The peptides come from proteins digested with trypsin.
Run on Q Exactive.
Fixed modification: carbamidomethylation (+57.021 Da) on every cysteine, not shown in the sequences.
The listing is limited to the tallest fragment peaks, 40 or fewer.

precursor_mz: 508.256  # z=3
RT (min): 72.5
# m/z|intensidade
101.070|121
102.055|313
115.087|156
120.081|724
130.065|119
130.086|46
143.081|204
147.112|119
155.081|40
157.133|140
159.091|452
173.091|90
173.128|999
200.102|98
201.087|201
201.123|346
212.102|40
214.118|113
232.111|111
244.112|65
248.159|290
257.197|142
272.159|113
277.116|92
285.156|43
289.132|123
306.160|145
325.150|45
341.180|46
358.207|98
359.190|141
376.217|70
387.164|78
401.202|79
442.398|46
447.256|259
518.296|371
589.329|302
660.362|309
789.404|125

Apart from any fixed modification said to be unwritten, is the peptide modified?
No reportable modification.

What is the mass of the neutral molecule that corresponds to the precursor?
1521.746 Da, which is the difference m/z − 1.00728 multiplied by 3.

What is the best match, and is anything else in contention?
SLAEWFEAAAAQTK - 99%

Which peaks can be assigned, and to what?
[(101.070, "imm Q"), (102.055, "imm E"), (115.087, "int(AA-CO)"), (120.081, "imm F"), (130.086, "y1-NH3"), (143.081, "int(AA)"), (147.112, "y1"), (159.091, "imm W"), (173.091, "int(AE-CO)"), (173.128, "a2"), (200.102, "int(AQ)"), (201.087, "int(AE)"), (201.123, "b2"), (214.118, "int(AAA)"), (248.159, "y2"), (272.159, "b3"), (277.116, "int(FE)"), (285.156, "int(AAAA)"), (358.207, "y3-H2O"), (359.190, "y3-NH3"), (376.217, "y3"), (387.164, "int(AEW)"), (401.202, "b4"), (447.256, "y4"), (518.296, "y5"), (589.329, "y6"), (660.362, "y7"), (789.404, "y8")]

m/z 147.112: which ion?
What appears at m/z 147.112 is y1, namely the last residue (K), charge 1+.